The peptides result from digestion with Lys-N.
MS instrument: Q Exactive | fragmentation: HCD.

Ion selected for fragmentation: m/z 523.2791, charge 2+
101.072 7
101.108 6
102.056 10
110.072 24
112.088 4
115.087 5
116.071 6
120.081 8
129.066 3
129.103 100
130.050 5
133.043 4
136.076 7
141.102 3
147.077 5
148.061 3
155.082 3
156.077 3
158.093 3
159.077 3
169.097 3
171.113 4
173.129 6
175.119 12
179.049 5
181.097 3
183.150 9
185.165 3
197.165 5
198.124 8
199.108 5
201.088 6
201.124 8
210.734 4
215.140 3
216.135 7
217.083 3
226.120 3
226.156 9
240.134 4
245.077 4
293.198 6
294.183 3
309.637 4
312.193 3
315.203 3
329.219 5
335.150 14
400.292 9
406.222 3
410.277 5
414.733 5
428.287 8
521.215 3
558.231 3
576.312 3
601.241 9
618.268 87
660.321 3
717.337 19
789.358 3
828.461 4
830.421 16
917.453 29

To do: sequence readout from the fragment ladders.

The precursor, m/z 523.2791 with charge state 2+, has neutral mass 1044.544 Da.

Reading from the C-terminal end, the y series starts at water plus a proton (19.018):
y1 175.119: +156.101 = R
y2 335.150: +160.031 = C(+57.02)
y 521.215: +186.065 = possibly W, or A + D, or E + G
y 618.268: +97.053 = P
y 717.337: +99.069 = V
y 830.421: +113.084 = L/I
y 917.453: +87.032 = S
Spacing between the final y ion and MH+: 128.10 = K

b ladder (N-terminus first), start = proton (1.007):
b2 216.135: +215.128 = possibly K + S
b3 329.219: +113.084 = L/I
b4 428.287: +99.068 = V

What the steps support is KSLVP<gap 186.065>C[Carbamidomethyl]R; they leave the rest open. L stands for leucine or isoleucine, which have the same mass.

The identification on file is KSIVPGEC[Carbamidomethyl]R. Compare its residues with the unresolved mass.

Gap 186.065 -> GE (186.064)
The peptide's calculated mass is 1044.539 Da.

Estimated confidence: firm, 99%
Peak identities: 175.12 [y(1)], 335.15 [y(2)], 521.22 [y(4)], 618.27 [y(5)], 309.64 [y(5)²⁺], 717.34 [y(6)], 830.42 [y(7)], 917.45 [y(8)], 216.14 [b(2)], 329.22 [b(3)], 428.29 [b(4)], 158.09 [y(1)-NH3], 601.24 [y(5)-NH3], 198.12 [b(2)-H2O], 199.11 [b(2)-NH3], 312.19 [b(3)-NH3], 410.28 [b(4)-H2O], 101.11 [a(1)], 400.29 [a(4)], 155.08 [int. PG], 173.13 [int. SI-CO], 201.12 [int. SI], 102.06 [imm. E], 112.09 [imm. R-NH3], 133.04 [imm. C(cam)]